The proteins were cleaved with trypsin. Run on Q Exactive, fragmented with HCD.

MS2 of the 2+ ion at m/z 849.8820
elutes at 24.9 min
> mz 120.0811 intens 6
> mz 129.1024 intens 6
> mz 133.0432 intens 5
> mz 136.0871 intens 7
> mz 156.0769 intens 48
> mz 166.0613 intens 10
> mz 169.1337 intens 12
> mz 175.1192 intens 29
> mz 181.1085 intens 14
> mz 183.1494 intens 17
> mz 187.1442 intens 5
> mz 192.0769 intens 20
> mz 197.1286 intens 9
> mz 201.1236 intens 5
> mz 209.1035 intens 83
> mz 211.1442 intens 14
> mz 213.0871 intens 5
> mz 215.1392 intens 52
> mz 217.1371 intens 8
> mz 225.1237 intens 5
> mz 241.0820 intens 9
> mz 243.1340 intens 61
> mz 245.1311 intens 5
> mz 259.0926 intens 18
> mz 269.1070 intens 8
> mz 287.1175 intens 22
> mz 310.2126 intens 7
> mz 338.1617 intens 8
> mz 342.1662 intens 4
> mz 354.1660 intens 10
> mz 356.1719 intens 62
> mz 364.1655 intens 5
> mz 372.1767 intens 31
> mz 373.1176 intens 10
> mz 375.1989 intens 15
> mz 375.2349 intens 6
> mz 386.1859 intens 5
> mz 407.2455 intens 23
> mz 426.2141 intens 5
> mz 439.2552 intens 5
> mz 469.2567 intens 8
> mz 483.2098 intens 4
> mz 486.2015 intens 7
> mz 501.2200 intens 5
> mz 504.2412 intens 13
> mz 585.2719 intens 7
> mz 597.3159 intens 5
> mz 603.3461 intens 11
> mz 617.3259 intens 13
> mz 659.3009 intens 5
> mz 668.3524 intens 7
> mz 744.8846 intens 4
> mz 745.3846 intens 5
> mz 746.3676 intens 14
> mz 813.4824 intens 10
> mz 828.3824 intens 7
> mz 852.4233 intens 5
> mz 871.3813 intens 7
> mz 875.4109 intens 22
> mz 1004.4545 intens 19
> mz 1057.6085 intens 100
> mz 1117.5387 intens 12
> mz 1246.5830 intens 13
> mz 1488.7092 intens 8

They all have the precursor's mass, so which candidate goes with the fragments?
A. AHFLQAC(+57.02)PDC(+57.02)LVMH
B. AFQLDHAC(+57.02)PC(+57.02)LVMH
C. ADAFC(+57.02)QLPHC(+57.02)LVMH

Choose A, AHFLQAC(+57.02)PDC(+57.02)LVMH. Matched b and y ions by option: 11 for A, 4 for B and 4 for C.

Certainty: 99%
Annotated peaks: 120.08: imm(F); 133.04: imm(C(cam)); 156.08: y(1); 181.11: a(2); 209.10: b(2); 269.11: y(2)-H2O; 287.12: y(2); 338.16: b(3)-H2O; 356.17: b(3); 373.12: int C(+57.02)PD; 386.19: y(3); 469.26: b(4); 486.20: int PDC(+57.02)L; 585.27: int PDC(+57.02)LV; 597.32: b(5); 659.30: y(5); 668.35: b(6); 828.38: b(7); 871.38: y(7)